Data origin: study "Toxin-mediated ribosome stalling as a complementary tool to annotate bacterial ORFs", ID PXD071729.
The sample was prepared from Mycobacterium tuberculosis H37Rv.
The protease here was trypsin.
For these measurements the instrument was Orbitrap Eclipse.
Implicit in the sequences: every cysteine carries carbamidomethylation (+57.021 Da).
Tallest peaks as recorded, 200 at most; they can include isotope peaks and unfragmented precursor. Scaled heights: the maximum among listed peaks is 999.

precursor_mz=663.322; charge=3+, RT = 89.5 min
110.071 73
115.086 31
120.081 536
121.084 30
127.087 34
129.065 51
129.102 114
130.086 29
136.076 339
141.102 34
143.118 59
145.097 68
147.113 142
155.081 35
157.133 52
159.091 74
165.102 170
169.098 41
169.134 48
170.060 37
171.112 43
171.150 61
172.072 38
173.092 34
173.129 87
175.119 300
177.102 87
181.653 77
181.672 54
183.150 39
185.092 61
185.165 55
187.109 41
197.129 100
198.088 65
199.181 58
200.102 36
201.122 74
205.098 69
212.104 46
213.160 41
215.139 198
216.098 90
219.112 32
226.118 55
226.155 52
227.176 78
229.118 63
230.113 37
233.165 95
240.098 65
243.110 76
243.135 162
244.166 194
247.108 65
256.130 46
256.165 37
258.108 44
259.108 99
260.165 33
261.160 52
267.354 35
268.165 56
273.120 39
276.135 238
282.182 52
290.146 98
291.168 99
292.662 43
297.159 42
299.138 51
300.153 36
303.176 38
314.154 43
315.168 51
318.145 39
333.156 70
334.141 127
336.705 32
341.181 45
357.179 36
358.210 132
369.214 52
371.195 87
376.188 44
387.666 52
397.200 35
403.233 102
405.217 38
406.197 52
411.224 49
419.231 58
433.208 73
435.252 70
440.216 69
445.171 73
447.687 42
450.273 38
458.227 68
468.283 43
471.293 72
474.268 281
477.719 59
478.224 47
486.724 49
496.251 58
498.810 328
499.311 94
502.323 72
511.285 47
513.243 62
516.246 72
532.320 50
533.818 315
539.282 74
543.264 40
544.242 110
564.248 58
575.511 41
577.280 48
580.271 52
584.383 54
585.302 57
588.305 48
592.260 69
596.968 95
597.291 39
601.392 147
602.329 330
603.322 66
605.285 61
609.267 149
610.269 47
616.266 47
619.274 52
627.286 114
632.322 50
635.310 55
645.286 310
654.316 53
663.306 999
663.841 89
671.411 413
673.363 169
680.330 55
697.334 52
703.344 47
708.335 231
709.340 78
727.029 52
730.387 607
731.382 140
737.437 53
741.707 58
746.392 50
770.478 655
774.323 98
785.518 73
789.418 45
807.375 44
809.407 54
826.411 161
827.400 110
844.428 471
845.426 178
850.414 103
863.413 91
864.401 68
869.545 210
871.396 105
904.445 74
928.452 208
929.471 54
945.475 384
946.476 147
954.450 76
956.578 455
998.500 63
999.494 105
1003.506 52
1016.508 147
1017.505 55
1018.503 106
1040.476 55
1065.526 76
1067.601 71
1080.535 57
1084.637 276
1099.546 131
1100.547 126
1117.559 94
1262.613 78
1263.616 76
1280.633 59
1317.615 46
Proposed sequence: FQGFEVYTATNGAQALDR
ID confidence: 99%
Next best: none in contention
Mods: none | Intensity explained: 38% | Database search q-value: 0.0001 | Species: Mycobacterium tuberculosis | Order taken from the database: F1-Q2, F4-E5
Peaks accounted for: 730.387 -> y7+, 120.081 -> Imm-F, 844.428 -> y8+, 945.475 -> y9+, 136.076 -> Imm-Y, 602.329 -> y5+, 175.119 -> y1+, 474.268 -> y4+, 276.135 -> b2+, 708.335 -> b6+, 928.452 -> y9-NH3+, 845.426 -> y8+ M+1, 673.363 -> y6+, 826.411 -> y8-H2O+, 609.267 -> b5+, 946.476 -> y9+ M+1, 1016.508 -> y10+, 1099.546 -> y11-H2O+, 334.141 -> internal-GFE, 1100.547 -> y11-H2O+ M+1, 827.400 -> y8-NH3+, 999.494 -> y10-NH3+, 871.396 -> b7+, 403.233 -> y3+, 259.108 -> b2-NH3+, 290.146 -> y2+, 1117.559 -> y11+, 216.098 -> internal-TN, 177.102 -> internal-GF-CO, 1262.613 -> y12-H2O+, 709.340 -> b6+ M+1, 243.110 -> internal-NGA, 1263.616 -> y12-H2O+ M+1, 201.122 -> internal-EV-CO, 433.208 -> internal-GFEV, 333.156 -> b3+, 205.098 -> internal-GF, 145.097 -> internal-TA-CO, 198.088 -> internal-TN-H2O, 229.118 -> internal-EV, 998.500 -> y10-H2O+, 1280.633 -> y12+, 585.302 -> y5-NH3+, 1017.505 -> y10+ M+1, 129.065 -> internal-GA, 610.269 -> b5+ M+1, 376.188 -> internal-FEV, 292.662 -> y5-H2O++, 273.120 -> y2-NH3+, 172.072 -> internal-NG, 357.179 -> y7-NH3++, 200.102 -> internal-AQ, 300.153 -> internal-ALD, 155.081 -> internal-TA-H2O, 173.092 -> internal-TA, 121.084 -> Imm-F M+1
Probably co-isolated: LEQSVVSLLNPK (2+, m/z 663.89): 147.113 -> y1+, 243.135 -> b2+, 244.166 -> y2+, 358.210 -> y3+, 371.195 -> b3+, 458.227 -> b4+, 471.293 -> y4+, 671.411 -> y6+, 770.478 -> y7+, 869.545 -> y8+, 956.578 -> y9+, 1084.637 -> y10+